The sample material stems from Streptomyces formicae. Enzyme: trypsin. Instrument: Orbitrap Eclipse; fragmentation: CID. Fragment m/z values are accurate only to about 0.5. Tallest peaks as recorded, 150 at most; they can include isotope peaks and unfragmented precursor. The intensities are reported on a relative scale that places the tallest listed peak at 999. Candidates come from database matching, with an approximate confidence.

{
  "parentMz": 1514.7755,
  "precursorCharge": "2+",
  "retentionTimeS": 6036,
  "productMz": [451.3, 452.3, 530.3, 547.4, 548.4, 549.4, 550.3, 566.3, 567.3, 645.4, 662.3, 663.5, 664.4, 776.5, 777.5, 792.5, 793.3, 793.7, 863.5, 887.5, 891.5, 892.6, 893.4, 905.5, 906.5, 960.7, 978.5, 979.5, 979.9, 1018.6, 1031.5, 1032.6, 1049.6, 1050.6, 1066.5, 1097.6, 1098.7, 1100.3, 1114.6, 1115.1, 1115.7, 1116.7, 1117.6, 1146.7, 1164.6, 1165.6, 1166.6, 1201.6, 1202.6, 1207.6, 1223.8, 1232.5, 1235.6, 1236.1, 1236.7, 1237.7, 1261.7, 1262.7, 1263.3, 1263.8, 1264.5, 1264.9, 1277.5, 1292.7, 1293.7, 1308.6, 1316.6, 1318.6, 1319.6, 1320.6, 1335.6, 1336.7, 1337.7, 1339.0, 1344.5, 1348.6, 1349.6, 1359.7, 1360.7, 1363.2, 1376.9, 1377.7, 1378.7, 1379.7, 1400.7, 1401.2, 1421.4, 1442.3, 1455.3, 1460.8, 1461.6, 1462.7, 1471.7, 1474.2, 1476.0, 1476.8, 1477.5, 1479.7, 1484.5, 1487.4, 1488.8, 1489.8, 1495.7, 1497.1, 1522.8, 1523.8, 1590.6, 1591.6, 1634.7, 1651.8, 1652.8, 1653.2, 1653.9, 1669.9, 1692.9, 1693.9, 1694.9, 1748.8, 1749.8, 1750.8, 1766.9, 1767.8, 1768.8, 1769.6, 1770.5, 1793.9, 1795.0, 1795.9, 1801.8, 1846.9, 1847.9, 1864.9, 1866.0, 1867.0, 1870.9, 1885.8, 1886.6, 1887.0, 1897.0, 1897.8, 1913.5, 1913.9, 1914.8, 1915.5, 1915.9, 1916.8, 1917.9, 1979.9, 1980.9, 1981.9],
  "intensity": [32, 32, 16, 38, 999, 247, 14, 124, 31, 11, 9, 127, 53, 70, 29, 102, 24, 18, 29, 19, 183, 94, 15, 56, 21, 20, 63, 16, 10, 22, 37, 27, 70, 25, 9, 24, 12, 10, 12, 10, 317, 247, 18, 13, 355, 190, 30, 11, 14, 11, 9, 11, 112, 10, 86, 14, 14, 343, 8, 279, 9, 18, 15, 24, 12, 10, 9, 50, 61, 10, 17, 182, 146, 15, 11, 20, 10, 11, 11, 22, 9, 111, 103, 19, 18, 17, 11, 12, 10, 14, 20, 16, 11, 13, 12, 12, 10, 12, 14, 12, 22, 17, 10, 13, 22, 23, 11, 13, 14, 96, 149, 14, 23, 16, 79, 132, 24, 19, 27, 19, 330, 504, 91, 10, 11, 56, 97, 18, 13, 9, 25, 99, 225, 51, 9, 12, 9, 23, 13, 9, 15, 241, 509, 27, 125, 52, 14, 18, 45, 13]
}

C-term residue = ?
Lysine, i.e. K.

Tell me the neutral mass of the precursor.
3027.536 Da, which is the difference m/z − 1.00728 multiplied by 2.

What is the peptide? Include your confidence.
(tmtpro)-FNPEVSADATWEDFPLEIDPK(tmtpro) (prob. 99%)

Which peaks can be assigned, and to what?
451.3 y1, 452.3 b1, 548.4 y2, 566.3 b2, 567.3 b2+i, 663.5 y3 or b3, 776.5 y4, 777.5 y4+i, 792.5 b4, 793.3 b4+i, 863.5 a5, 891.5 b5, 892.6 b5+i, 905.5 y5, 906.5 y5+i, 978.5 b6, 979.5 b6+i, 1018.6 y6, 1031.5 b7-H2O, 1049.6 b7, 1050.6 b7+i, 1097.6 y7-H2O, 1115.7 y7, 1116.7 y7+i, 1164.6 b8, 1165.6 b8+i, 1235.6 b9, 1262.7 y8, 1318.6 b10-H2O, 1319.6 b10-NH3, 1320.6 b10-NH3+i, 1336.7 b10, 1337.7 b10+i, 1377.7 y9, 1378.7 y9+i, 1488.8 y10-H2O, 1522.8 b11, 1523.8 b11+i, 1651.8 b12, 1692.9 y11, 1749.8 b13-NH3, 1750.8 b13-NH3+i, 1766.9 b13, 1793.9 y12, 1847.9 y13-NH3, 1864.9 y13, 1913.9 b14

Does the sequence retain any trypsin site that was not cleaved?
Missed sites: 0.

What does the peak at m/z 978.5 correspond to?
The peak at m/z 978.5 is b6: the first 6 residues (FNPEVS), charge 1+.